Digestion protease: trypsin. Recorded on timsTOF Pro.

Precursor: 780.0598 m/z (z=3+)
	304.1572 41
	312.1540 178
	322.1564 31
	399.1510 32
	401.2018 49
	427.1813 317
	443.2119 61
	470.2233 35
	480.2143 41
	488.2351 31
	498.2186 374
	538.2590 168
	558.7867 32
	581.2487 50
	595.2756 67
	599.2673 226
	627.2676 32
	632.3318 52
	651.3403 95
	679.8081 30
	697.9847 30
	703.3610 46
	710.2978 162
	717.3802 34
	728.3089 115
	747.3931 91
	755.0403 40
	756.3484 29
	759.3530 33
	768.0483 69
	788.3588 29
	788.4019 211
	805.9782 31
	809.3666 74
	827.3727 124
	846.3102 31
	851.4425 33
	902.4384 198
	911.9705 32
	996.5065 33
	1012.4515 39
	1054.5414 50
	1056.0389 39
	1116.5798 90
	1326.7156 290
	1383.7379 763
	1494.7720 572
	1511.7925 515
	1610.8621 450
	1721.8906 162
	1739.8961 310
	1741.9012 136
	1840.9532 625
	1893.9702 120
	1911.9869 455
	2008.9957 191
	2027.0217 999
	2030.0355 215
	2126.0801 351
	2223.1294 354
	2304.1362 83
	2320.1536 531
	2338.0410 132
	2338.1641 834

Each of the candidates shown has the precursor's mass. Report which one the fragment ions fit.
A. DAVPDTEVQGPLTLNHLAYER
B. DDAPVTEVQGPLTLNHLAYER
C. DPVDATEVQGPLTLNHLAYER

Chosen: C (DPVDATEVQGPLTLNHLAYER). Series b and y, matched ions: 19 for A, 21 for B and 24 for C.

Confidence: high
Assignments: 304.1572 y2; 312.1540 b3; 401.2018 int(ATEV); 427.1813 b4; 443.2119 y7-17^2; 470.2233 a5; 480.2143 b5-18; 498.2186 b5; 538.2590 y4; 558.7867 y9^2; 581.2487 b6-18; 599.2673 b6; 651.3403 y5; 710.2978 b7-18; 728.3089 b7; 747.3931 y13-18^2; 788.4019 y6; 809.3666 b8-18; 827.3727 b8; 902.4384 y7; 911.9705 y16-18^2; 1012.4515 b10; 1054.5414 y19-18^2; 1116.5798 y9; 1326.7156 y11; 1383.7379 y12; 1494.7720 y13-17; 1511.7925 y13; 1610.8621 y14; 1721.8906 y15-18; 1739.8961 y15; 1840.9532 y16; 1893.9702 y17-18; 1911.9869 y17; 2008.9957 y18-18; 2027.0217 y18; 2126.0801 y19; 2223.1294 y20; 2338.1641 p